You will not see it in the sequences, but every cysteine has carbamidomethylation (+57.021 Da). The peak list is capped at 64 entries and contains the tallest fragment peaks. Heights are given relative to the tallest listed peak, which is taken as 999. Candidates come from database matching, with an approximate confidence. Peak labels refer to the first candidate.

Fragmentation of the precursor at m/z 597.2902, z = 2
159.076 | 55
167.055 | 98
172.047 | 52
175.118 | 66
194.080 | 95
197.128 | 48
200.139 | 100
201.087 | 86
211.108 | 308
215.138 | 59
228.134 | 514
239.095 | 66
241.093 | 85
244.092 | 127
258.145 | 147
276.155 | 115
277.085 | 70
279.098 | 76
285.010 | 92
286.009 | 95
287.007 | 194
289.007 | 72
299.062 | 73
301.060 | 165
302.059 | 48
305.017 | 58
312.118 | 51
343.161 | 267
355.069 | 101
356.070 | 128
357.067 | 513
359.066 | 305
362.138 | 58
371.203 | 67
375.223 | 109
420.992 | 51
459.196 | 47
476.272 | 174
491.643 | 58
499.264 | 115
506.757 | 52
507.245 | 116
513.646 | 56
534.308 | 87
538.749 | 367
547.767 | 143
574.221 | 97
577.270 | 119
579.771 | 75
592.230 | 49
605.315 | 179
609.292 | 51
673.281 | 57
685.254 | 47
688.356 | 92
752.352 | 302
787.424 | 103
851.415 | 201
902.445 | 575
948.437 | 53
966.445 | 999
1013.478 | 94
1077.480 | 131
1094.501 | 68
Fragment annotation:
276.155 y2 +EK
375.223 y3 +V
476.272 y4 +T
605.315 y5 +E
752.352 y6 +M[Oxidation]
851.415 y7 +V
966.445 y8 +D
1094.501 y9 +Q
228.134 b2 +VQ
343.161 b3 +D
258.145 y2-H2O
787.424 y7-CH4SO
902.445 y8-CH4SO
948.437 y8-H2O
1077.480 y9-NH3
538.749 y9-H2O 2+
211.108 b2-NH3
200.139 a2
244.092 internal-QD
277.085 internal-M[Oxidation]E
362.138 internal-DVM[Oxidation]
Proposed sequence: VQDVM[Oxidation]ETVEK
Confidence in the match: 99%
Mods: oxidation on M5
Elemental formula: C49H84N12O20S
Monoisotopic mass: 1192.5646 Da
Mass error: +1.1 ppm
Matched intensity: 54%

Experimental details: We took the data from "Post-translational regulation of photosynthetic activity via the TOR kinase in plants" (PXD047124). The sample was taken from Nicotiana benthamiana. Sample details: material: leaf; treatment: biotin labelling; time: 2 h; extract: streptavidin enrichment of biotinylated proteins. Protein cleavage by trypsin. Fragment spectra were generated by HCD and measured on Q Exactive.